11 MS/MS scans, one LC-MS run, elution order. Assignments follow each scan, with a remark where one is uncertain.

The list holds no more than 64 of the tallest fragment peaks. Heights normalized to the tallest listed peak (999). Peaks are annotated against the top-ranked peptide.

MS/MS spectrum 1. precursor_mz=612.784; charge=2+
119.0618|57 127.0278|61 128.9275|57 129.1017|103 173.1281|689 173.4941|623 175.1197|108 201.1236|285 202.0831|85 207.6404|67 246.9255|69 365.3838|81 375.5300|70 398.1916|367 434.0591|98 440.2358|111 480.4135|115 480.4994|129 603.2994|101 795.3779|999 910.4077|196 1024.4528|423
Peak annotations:
ion	m/z
y1+	175.1197
y4+	440.2358
y7+	795.3779
y7++	398.1916
y8+	910.4077
y9+	1024.4528
b2+	201.1236
a2+	173.1281
Peptide: TVNDPEEAGHR
Posterior probability: 0.99
Molecular formula: C49H77N17O20; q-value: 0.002; Source protein: Nucleolar protein 56 (NOP56, O00567)

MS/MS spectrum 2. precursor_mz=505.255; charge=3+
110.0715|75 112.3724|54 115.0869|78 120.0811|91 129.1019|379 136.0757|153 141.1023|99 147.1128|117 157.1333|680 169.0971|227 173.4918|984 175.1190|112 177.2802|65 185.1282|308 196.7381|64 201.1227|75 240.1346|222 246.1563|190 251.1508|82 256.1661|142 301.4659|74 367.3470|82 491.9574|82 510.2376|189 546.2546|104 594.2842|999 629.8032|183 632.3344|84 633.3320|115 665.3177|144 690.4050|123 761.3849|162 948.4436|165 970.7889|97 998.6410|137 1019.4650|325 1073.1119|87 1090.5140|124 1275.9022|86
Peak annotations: no assignments
Peptide: none found

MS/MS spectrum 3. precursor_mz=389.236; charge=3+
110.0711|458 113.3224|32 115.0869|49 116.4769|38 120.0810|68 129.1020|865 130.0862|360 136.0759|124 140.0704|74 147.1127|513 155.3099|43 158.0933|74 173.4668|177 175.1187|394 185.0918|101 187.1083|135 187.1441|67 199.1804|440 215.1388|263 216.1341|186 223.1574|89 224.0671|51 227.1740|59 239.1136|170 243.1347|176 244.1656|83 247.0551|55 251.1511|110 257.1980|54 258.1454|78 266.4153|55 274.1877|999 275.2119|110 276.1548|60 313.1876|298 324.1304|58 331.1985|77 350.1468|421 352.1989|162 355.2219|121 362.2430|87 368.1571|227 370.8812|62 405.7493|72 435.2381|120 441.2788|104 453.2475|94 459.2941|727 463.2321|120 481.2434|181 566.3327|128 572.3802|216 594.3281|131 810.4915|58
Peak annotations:
ion	m/z
y1+	147.1127
y2+	275.2119
y3+	362.2430
y4+	459.2941
y5+	572.3802
y6++	355.2219
y7+	810.4915
y7++	405.7493
b2+	227.1740
b5+	594.3281
y1-H2O+	129.1020
y1-NH3+	130.0862
y2-H2O+	257.1980
y4-H2O+	441.2788
a2+	199.1804
a5+	566.3327
internal PSK	313.1876
internal ETH-H2O	350.1468
internal THL	352.1989
internal ETH	368.1571
internal HLPS	435.2381
internal LETH	481.2434
imm H	110.0711
Peptide: LLETHLPSKK
Posterior probability: 0.99
Molecular formula: C53H92N14O15; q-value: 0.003; Source protein: Nucleolar protein 56 (NOP56, O00567)

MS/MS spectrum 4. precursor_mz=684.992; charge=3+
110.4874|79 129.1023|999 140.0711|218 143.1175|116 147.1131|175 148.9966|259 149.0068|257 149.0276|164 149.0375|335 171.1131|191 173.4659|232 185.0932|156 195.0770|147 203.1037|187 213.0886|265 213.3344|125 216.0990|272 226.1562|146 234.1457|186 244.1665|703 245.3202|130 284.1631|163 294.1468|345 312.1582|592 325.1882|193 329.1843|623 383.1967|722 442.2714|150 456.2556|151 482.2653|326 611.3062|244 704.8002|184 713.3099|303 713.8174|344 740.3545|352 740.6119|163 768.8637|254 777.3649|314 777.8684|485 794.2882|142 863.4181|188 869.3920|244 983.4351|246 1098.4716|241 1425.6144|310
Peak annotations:
ion	m/z
y1+	147.1131
y2+	234.1457
y4+	482.2653
y5+	611.3062
y6+	740.3545
y7+	869.3920
y8+	983.4351
y9+	1098.4716
y12+	1425.6144
y12++	713.3099
y13++	777.3649
y1-H2O+	129.1023
y12-NH3++	704.8002
b2-H2O+	213.0886
b3-H2O+	312.1582
b4-H2O+	383.1967
a2+	203.1037
y12++ iso1	713.8174
y13++ iso1	777.8684
Peptide: ETVAVKPTEN[+0.9840]NEEEFTSK
Posterior probability: 0.90
Runners-up: ETVAVKPTENN[+0.9840]EEEFTSK, probability 0.05
Too few site-determining ions to place the modification firmly.
Molecular formula: C87H137N21O36; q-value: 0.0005; Source protein: Eukaryotic translation initiation factor 5B (EIF5B, O60841)

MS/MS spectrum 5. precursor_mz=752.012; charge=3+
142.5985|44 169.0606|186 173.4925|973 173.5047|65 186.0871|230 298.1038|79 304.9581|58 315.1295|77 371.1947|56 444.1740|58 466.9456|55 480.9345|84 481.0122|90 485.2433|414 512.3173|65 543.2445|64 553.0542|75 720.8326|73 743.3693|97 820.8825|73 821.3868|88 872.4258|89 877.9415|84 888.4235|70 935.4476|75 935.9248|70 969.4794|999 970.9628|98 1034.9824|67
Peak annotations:
ion	m/z
y8+	743.3693
y9+	872.4258
y10+	969.4794
y10++	485.2433
y15++	720.8326
y17++	820.8825
y21++	1034.9824
b2+	186.0871
b3+	315.1295
b2-NH3+	169.0606
b3-NH3+	298.1038
internal LEAG	371.1947
internal QEAD	444.1740
y17++ iso1	821.3868
Peptide: GQEADLEAGGEEVPEAN[-17.0265]GSAGKR
Posterior probability: 0.35
Runners-up: another sequence or form, probability 0.65

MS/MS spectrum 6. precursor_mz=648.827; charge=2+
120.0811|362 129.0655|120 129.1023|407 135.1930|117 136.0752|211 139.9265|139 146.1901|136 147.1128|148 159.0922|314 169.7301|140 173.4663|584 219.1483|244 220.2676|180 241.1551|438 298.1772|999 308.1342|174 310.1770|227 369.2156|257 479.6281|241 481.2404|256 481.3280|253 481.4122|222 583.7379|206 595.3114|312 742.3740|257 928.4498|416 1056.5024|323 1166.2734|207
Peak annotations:
ion	m/z
y1+	147.1128
y2+	310.1770
y5+	595.3114
y6+	742.3740
y8+	928.4498
y10+	1056.5024
b2+	241.1551
b3+	298.1772
b4+	369.2156
y1-H2O+	129.1023
internal GA	129.0655
imm F	120.0811
imm Y	136.0752
Peptide: [+27.9949]-VIGAGEFGEVYK
Posterior probability: 0.90
Molecular formula: C60H89N13O19; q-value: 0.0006

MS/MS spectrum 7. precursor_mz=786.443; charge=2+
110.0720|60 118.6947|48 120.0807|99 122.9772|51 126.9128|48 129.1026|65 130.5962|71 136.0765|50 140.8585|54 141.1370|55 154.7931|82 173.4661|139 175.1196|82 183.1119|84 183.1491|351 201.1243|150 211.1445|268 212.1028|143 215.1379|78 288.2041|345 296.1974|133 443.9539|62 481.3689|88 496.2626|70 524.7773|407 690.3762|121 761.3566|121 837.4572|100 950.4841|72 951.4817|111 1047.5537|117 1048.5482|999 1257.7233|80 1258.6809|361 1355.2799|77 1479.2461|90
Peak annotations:
ion	m/z
y1+	175.1196
y2+	288.2041
y6+	690.3762
y7+	837.4572
y8+	951.4817
y9+	1048.5482
y9++	524.7773
y11+	1258.6809
b2+	201.1243
b2-H2O+	183.1119
b3-H2O+	296.1974
internal LP-CO	183.1491
internal LP	211.1445
internal PN	212.1028
imm F	120.0807
Peptide: ISLPLPNFSSLN[+0.9840]LR
Posterior probability: 0.95
Molecular formula: C72H118N18O21; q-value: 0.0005; Source protein: Vimentin (VIM, P08670)

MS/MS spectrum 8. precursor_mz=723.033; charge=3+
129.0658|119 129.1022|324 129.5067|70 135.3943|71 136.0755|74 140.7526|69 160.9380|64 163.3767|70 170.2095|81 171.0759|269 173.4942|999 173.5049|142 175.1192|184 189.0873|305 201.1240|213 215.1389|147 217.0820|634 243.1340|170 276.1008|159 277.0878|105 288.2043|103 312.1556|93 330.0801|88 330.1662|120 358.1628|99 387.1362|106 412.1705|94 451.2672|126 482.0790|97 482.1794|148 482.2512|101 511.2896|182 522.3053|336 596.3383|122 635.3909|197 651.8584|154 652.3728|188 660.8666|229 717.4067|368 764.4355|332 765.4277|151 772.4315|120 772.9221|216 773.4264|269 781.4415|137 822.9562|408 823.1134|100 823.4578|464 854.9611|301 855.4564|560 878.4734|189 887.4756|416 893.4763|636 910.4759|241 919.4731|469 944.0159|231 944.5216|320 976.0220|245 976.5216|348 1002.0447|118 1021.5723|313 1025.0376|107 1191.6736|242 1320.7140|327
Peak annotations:
ion	m/z
y1+	175.1192
y2+	288.2043
y3+	451.2672
y4+	522.3053
y5+	635.3909
y6+	764.4355
y7+	893.4763
y8+	1021.5723
y8++	511.2896
y10+	1191.6736
y10++	596.3383
y11+	1320.7140
y11++	660.8666
y12++	717.4067
y13++	781.4415
y14++	854.9611
y15++	919.4731
y16++	976.0220
b2+	217.0820
b3+	330.1662
y11-H2O++	651.8584
y13-H2O++	772.4315
y13-NH3++	772.9221
y14-CH4SO++	822.9562
y15-CH4SO++	887.4756
y15-H2O++	910.4759
y16-CH4SO++	944.0159
b3-H2O+	312.1556
a2+	189.0873
internal LE-CO	215.1389
internal LE	243.1340
internal M[+15.9949]Q	276.1008
internal EM[+15.9949]	277.0878
internal DLE	358.1628
imm Y	136.0755
y13-NH3++ iso1	773.4264
y14-CH4SO++ iso1	823.4578
y14++ iso1	855.4564
y16-CH4SO++ iso1	944.5216
y16++ iso1	976.5216
Peptide: TDLEM[+15.9949]QIEGLKEELAYLR
Posterior probability: 0.90
Molecular formula: C94H155N23O33S

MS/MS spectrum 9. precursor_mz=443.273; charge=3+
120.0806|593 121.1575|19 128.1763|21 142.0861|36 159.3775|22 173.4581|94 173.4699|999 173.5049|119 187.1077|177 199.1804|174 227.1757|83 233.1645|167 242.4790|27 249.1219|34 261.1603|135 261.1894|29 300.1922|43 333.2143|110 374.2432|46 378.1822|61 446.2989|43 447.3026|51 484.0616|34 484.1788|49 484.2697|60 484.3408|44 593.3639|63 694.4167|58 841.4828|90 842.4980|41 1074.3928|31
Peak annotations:
ion	m/z
y2+	333.2143
y3+	446.2989
y4+	593.3639
y5+	694.4167
y6+	841.4828
b2+	261.1603
b3+	374.2432
y1-H2O+	187.1077
a2+	233.1645
imm F	120.0806
Peptide: FLLLFTFLKK[+58.0055]
Posterior probability: 0.55
Runners-up: FLLLFTFLK[+58.0055]K, probability 0.20; another sequence or form, probability 0.25
Too few site-determining ions to place the modification firmly.

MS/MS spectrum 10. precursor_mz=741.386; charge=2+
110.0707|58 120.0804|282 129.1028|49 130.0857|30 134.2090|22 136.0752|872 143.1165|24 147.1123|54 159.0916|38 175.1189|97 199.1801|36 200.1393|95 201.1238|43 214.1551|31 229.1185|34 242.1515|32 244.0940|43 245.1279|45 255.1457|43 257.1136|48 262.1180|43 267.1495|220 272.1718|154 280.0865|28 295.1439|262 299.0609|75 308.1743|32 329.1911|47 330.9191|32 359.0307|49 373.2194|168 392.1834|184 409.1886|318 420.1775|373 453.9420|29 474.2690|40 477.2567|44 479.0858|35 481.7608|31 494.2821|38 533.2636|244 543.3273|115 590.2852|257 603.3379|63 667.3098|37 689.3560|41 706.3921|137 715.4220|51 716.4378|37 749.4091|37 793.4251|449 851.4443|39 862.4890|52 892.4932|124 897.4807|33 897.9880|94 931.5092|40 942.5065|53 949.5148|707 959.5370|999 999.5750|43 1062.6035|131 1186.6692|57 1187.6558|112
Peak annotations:
ion	m/z
y1+	175.1189
y2+	272.1718
y3+	373.2194
y5+	543.3273
y6+	706.3921
y7+	793.4251
y8+	892.4932
y9+	949.5148
y10+	1062.6035
b2+	257.1136
b3+	420.1775
b4+	533.2636
b5+	590.2852
b6+	689.3560
y2-NH3+	255.1457
y9-H2O+	931.5092
a2+	229.1185
a3+	392.1834
imm Y	136.0752
Peptide: [+27.9949]-LDYLGVSYGLTPR
Posterior probability: 0.90
Molecular formula: C68H104N16O21; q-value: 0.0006; Source protein: RNA cytidine acetyltransferase (NAT10, Q9H0A0)

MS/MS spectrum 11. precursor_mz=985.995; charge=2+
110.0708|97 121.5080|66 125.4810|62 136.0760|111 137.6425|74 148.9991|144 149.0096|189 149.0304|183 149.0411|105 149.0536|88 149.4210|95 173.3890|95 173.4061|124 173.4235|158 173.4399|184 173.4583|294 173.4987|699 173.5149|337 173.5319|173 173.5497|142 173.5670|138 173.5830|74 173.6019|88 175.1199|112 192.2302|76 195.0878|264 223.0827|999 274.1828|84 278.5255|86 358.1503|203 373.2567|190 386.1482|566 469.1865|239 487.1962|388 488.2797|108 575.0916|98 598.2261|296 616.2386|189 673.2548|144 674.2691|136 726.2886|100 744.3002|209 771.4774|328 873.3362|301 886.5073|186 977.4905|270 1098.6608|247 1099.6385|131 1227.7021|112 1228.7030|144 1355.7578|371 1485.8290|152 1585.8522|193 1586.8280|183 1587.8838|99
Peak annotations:
ion	m/z
y1+	175.1199
y3+	373.2567
y4+	488.2797
y7+	771.4774
y8+	886.5073
y10+	1098.6608
y11+	1227.7021
y13+	1355.7578
y15+	1585.8522
b2+	223.0827
b3+	386.1482
b4+	487.1962
b5+	616.2386
b6+	673.2548
b7+	744.3002
b8+	873.3362
b4-H2O+	469.1865
b5-H2O+	598.2261
b7-H2O+	726.2886
a2+	195.0878
a3+	358.1503
p-NH3++	977.4905
imm H	110.0708
imm Y	136.0760
y11+ iso1	1228.7030
Peptide: [+27.9949]-GHYTEGAELVDAVLDVVR
Posterior probability: 0.90
Molecular formula: C86H135N23O30; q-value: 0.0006

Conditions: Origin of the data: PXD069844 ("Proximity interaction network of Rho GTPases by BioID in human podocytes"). In terms of species, the sample is from Homo sapiens. Sample details: material: immortalized podocytes, streptavidin pulldown. Proteolysis was carried out with trypsin. Acquisition was done on Orbitrap Fusion.